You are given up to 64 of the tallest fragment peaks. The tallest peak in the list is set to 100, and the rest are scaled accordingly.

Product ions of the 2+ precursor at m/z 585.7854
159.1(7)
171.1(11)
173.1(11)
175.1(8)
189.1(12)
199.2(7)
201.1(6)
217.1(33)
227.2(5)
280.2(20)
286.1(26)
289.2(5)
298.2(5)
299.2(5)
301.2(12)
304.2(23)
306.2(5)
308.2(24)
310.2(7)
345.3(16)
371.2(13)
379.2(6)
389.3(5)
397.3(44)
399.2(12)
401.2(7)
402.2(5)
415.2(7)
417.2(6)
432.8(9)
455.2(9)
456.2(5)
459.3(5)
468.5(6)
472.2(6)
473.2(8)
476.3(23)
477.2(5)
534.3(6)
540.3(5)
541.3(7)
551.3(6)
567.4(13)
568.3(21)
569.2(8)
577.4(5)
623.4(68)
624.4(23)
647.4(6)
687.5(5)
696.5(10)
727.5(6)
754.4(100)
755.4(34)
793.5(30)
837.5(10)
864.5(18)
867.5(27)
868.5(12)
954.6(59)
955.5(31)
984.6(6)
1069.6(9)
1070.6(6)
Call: TDSLMFMGLR (confident, 99%)
Mods: none
Error: -0.9 ppm
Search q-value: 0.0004
Neutral mass: 1169.556 Da
Peak assignments: 175.1: y1, 345.3: y3, 476.3: y4, 623.4: y5, 754.4: y6, 867.5: y7, 954.6: y8, 1069.6: y9, 217.1: b2, 304.2: b3, 417.2: b4, 459.3: y4-NH3, 199.2: b2-H2O, 286.1: b3-H2O, 399.2: b4-H2O, 189.1: a2, 389.3: a4, 477.2: y4 13C, 624.4: y5 13C, 755.4: y6 13C, 868.5: y7 13C, 955.5: y8 13C, 1070.6: y9 13C

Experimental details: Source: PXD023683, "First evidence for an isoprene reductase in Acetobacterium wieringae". Sample conditions: organism: enrichment culture (Acetobacterium wieringae and Comamonas sp.); material: cells; medium: H2/bicarbonate minimal medium; treatment: isoprene; time: 10 days. The proteins were cleaved with trypsin. The mass spectrometer used was Orbitrap Fusion Lumos, with HCD as the fragmentation method. MS2 resolution: low (0.5 m/z tolerance).